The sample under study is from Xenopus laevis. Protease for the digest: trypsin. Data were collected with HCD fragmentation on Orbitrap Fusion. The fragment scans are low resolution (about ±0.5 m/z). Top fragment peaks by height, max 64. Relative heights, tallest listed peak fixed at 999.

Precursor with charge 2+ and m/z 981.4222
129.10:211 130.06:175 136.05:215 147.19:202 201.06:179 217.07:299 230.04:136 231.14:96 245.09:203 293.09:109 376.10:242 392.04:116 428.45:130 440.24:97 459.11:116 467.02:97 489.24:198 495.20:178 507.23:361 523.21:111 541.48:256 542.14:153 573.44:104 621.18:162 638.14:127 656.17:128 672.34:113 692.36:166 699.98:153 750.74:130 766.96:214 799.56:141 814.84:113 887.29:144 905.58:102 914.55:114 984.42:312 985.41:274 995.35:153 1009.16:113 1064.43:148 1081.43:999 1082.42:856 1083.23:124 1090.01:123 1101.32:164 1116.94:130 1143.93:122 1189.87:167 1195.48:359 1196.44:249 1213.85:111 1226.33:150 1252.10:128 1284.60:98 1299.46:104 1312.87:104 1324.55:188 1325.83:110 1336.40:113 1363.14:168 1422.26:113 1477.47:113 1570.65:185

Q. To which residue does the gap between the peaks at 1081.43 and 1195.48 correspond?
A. The gap is 114.05, which matches asparagine (N), residue mass 114.04.

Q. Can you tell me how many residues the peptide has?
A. Its length is 16 residues.

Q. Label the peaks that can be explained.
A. 136.05 (immonium Y) | 217.07 (a2) | 245.09 (b2) | 392.04 (b3) | 489.24 (b4-H2O) | 507.23 (b4) | 541.48 (y9²⁺) | 542.14 (y4) | 638.14 (b5) | 887.29 (y7) | 984.42 (y8) | 1064.43 (y9-NH3) | 1081.43 (y9) | 1082.42 (y9 isotope) | 1195.48 (y10) | 1196.44 (y10 isotope) | 1324.55 (y11) | 1570.65 (y13)

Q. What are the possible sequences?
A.
  MLFDMENPPSEEYFGR (confident, 99%)

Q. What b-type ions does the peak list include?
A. b2, b3, b4 and b5.

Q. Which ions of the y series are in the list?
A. y4, y7, y8, y9, y10, y11 and y13.

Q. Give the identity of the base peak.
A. The signal at m/z 1081.43 corresponds to y9, namely the last 9 residues (PPSEEYFGR), charge 1+.

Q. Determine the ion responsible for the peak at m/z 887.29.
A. m/z 887.29 corresponds to y7, i.e. the last 7 residues (SEEYFGR), charge 1+.